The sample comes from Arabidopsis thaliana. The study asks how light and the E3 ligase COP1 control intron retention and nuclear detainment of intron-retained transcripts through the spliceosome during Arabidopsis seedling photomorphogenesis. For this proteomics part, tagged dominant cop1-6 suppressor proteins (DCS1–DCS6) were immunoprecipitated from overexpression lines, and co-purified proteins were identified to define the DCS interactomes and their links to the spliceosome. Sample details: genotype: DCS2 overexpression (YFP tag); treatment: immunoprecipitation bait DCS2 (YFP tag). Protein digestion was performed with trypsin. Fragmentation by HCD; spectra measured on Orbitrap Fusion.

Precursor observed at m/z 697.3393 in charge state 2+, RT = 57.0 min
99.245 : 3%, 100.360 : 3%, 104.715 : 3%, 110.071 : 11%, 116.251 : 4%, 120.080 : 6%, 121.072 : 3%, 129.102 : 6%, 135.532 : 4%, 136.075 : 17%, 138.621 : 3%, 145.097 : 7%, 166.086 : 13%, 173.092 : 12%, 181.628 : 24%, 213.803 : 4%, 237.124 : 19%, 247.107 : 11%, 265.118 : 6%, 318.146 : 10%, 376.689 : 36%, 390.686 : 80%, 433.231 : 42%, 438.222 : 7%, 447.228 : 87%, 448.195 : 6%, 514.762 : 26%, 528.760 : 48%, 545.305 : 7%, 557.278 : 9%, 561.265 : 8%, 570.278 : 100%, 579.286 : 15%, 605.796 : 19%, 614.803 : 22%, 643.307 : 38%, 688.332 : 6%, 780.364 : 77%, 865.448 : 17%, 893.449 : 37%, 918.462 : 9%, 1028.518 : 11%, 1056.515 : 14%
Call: IEREDHLYTAF
How sure: 0.99
Not ruled out: -
Monoisotopic mass: 1392.6674 Da | Precursor mass error: -2.4 ppm | Cleavage: one end was not made by the enzyme | Stretches of unproven order: I1-D5
Peak labels:
  110.071 imm H
  120.080 imm F
  136.075 imm Y
  145.097 TA-CO internal
  166.086 y1
  173.092 TA internal
  237.124 y2
  247.107 YT-H2O internal
  265.118 YT internal
  390.686 b6++
  438.222 b7-H2O++
  447.228 b7++
  528.760 b8++
  570.278 b9-H2O++
  579.286 b9++
  605.796 b10-H2O++
  614.803 b10++
  643.307 b5
  688.332 prec-H2O++
  780.364 b6
  893.449 b7
  1028.518 a8
  1056.515 b8